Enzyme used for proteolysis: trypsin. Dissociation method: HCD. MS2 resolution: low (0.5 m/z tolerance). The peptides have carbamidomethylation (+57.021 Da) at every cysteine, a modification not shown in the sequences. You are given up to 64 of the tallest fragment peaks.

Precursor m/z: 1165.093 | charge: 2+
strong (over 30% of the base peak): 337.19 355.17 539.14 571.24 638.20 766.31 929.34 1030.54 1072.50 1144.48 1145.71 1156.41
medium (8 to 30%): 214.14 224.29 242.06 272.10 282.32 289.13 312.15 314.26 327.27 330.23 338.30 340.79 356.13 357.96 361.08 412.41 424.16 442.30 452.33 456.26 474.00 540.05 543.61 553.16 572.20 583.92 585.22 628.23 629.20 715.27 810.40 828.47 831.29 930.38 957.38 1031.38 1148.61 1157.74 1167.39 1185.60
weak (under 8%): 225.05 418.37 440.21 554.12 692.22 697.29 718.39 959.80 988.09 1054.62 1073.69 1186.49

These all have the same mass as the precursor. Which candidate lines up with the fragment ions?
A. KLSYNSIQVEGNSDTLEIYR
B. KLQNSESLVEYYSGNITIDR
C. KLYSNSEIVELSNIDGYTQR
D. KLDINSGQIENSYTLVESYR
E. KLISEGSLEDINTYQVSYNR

E

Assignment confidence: 0.99
Peaks accounted for:
214.14 a(2)+
242.06 b(2)+
272.10 y(2)-NH3+
289.13 y(2)+
327.27 a(3)+
337.19 b(3)-H2O+
355.17 b(3)+
356.13 b(3)+ 13C
424.16 b(4)-H2O+
442.30 b(4)+
539.14 y(4)+
540.05 y(4)+ 13C
553.16 b(5)-H2O+
571.24 b(5)+
572.20 b(5)+ 13C
628.23 b(6)+
638.20 y(5)+
697.29 b(7)-H2O+
715.27 b(7)+
766.31 y(6)+
810.40 b(8)-H2O+
828.47 b(8)+
929.34 y(7)+
930.38 y(7)+ 13C
957.38 b(9)+
988.09 y(17)++
1030.54 y(8)+
1031.38 y(8)+ 13C
1054.62 b(10)-H2O+
1072.50 b(10)+
1073.69 b(10)+ 13C
1144.48 y(9)+
1156.41 precursor-H2O++
1185.60 b(11)+
1186.49 b(11)+ 13C